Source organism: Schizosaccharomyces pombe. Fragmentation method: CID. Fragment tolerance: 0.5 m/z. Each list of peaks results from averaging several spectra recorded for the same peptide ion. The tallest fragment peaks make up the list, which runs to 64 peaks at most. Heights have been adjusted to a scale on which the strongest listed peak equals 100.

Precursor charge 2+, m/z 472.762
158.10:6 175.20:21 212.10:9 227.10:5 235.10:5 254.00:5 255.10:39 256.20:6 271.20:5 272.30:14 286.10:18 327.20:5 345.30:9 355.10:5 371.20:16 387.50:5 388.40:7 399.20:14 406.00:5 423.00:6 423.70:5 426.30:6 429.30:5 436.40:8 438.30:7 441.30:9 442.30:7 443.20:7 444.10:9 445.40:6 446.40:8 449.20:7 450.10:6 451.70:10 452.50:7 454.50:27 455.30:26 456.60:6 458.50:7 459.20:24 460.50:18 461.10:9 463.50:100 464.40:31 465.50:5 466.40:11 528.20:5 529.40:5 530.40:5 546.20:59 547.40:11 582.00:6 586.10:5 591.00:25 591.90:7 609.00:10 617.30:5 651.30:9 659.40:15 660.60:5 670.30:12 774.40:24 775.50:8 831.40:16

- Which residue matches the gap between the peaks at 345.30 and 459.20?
  The step is 113.90; asparagine (N) has residue mass 114.04 and matches it.

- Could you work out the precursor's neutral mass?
  M = (m/z − 1.00728) × 2 = 943.509 Da.

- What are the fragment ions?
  {"175.20": "y1", "345.30": "y3", "459.20": "y4", "546.20": "y5", "659.40": "y6", "774.40": "y7", "831.40": "y8", "286.10": "b3", "399.20": "b4", "158.10": "y1-NH3", "271.20": "y2-NH3", "327.20": "y3-H2O", "528.20": "y5-H2O", "371.20": "a4", "463.50": "parent-H2O 2+", "660.60": "y6 isotope", "775.50": "y7 isotope"}

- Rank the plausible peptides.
    LGDLSNGIR	0.99